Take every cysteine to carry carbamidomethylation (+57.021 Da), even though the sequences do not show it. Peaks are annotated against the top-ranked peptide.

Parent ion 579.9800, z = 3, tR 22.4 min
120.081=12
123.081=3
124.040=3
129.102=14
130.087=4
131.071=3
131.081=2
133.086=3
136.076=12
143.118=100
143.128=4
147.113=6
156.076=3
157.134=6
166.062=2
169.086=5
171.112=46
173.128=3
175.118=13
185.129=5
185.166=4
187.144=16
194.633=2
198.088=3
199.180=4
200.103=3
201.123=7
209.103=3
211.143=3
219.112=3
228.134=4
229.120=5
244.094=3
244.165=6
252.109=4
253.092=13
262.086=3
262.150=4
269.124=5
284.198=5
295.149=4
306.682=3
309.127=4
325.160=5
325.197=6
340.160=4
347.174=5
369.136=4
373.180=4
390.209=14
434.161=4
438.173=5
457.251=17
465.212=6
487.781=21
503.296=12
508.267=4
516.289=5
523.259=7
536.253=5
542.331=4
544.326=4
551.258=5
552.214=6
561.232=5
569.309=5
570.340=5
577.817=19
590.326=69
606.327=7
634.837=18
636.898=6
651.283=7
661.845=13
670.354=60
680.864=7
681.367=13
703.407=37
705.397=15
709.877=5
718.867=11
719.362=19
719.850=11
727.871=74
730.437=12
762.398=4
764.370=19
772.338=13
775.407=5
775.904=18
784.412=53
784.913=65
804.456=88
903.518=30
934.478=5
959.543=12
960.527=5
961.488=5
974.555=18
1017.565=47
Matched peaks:
y1 +R 175.118
y2 +S 262.150
y3 +Q 390.209
y4 +L 503.296
y5 +S 590.326
y6 +I 703.407
y7 +T 804.456
y8 +V 903.518
y9 +N 1017.565
y10^2 +H 577.817
y11^2 +G 606.327
y12^2 +G 634.837
y13^2 +A 670.354
y14^2 +D 727.871
y15^2 +L 784.412
b2 +GI 171.112
b3 +L 284.198
b10 934.478
y3-NH3 373.180
y10-NH3^2 569.309
y13-NH3^2 661.845
y14-H2O^2 718.867
y14-NH3^2 719.362
y15-H2O^2 775.407
y15-NH3^2 775.904
a2 143.118
internal VT-CO 173.128
internal VT 201.123
internal LD 229.120
internal DAG 244.094
internal HN 252.109
y15^2 isotope 784.913
Peptide: GILDAGGHNVTISLQSR [0.99]
Formula: C73H124N24O25
Source protein: 26S proteasome non-ATPase regulatory subunit 1 (PSMD1, Q99460)
Location: 735-751
Organism: Homo sapiens
Residues whose order the peaks leave open: G1-I2

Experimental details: Species: Homo sapiens. Fragmentation by HCD.